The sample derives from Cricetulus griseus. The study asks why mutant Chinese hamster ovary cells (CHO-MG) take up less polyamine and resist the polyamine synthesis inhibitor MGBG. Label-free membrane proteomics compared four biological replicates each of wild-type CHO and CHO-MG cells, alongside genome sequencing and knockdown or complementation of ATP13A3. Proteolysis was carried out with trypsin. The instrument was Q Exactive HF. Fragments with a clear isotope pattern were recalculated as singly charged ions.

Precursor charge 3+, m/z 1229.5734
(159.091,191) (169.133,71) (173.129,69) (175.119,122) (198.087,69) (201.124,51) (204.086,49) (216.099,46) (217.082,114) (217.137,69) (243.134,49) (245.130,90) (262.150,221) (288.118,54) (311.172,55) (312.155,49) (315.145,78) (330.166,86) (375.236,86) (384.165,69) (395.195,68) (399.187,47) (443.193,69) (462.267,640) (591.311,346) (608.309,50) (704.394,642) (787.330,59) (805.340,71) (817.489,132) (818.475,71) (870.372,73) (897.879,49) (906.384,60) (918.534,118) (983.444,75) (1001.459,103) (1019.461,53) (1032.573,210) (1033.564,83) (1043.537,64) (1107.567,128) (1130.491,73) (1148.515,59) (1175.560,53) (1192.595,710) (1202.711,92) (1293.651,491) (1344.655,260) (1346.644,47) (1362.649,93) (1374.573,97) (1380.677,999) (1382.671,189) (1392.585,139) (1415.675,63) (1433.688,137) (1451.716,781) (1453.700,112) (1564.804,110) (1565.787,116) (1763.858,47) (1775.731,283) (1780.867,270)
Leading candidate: IMSEAGSETLEDEWQSISEIASTC(cam)NTILESLSR
Estimated confidence: 99%
Runners-up: none close
Elemental formula: C153H248N40O61S2
Calculated monoisotopic mass: 3685.6975 Da
Precursor error: +0.2 ppm
Backbone bonds with an ion: 21 of 32
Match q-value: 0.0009
Stretches of unproven order: I1-M2, S3-E8, D12-E13, W14-I17, S18-E19
Annotation: y12 = 1380.677, y13 = 1451.716, y10 = 1192.595, y6 = 704.394, y4 = 462.267, y11 = 1293.651, y5 = 591.311, b16-H2O = 1775.731, y16 = 1780.867, y2 = 262.150, y9 = 1032.573, immonium W = 159.091, y24-NH3++ = 1382.671, b13 = 1392.585, y13-H2O = 1433.688, y7 = 817.489, y1 = 175.119, y8 = 918.534, internal-SE = 217.082, y14 = 1564.804, b10-H2O = 1001.459, b13-H2O = 1374.573, y12-H2O = 1362.649, b2 = 245.130, internal-ISE = 330.166, y3 = 375.236, internal-WQ = 315.145, b11-H2O = 1130.491, b8 = 805.340, internal-QS-H2O = 198.087, a2 = 217.137, b4-H2O = 443.193, internal-SI-CO = 173.129, b9 = 906.384, b11 = 1148.515, b8-H2O = 787.330, internal-SEA = 288.118, b10 = 1019.461, y10-NH3 = 1175.560, internal-SI = 201.124, internal-LE = 243.134, internal-ISE-H2O = 312.155, y16-NH3 = 1763.858, internal-QS = 216.099